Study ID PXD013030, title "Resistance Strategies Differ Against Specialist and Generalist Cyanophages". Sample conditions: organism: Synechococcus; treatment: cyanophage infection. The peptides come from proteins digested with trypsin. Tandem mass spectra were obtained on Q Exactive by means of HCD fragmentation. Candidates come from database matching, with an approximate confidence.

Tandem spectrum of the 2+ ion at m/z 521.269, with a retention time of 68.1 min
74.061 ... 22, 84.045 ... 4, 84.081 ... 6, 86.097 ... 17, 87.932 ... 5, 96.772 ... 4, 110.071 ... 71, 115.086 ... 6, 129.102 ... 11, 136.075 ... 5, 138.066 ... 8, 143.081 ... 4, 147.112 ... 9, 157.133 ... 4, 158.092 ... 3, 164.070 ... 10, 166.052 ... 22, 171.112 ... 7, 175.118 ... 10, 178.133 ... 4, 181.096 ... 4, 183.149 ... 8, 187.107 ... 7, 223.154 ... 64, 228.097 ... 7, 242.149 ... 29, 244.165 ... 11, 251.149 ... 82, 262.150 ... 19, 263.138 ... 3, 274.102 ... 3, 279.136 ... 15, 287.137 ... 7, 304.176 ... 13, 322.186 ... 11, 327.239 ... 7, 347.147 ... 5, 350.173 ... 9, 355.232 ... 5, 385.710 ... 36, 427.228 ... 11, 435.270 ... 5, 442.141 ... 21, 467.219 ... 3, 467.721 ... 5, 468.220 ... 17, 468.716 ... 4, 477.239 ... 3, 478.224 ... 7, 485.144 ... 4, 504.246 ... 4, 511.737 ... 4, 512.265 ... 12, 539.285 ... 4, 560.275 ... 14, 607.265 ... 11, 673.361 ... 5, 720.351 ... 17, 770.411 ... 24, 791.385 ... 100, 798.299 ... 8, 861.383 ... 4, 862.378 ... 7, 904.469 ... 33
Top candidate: HLAIESESR [almost certain]
Elemental formula: C43H72N14O16 | Calculated monoisotopic mass: 1040.5251 Da | Bond coverage: 7 of 8 | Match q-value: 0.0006 | Measured neutral mass: 1040.523 Da
Ions assigned: 791.39 is y7, 251.15 is b2, 110.07 is immonium H, 223.15 is a2, 904.47 is y8, 262.15 is y2, 720.35 is y6, 86.10 is immonium L/I, 304.18 is b3-H2O, 512.27 is p-H2O^2, 607.27 is y5, 322.19 is b3, 175.12 is y1, 478.22 is y4, 435.27 is b4, 84.05 is immonium E-H2O, 158.09 is y1-NH3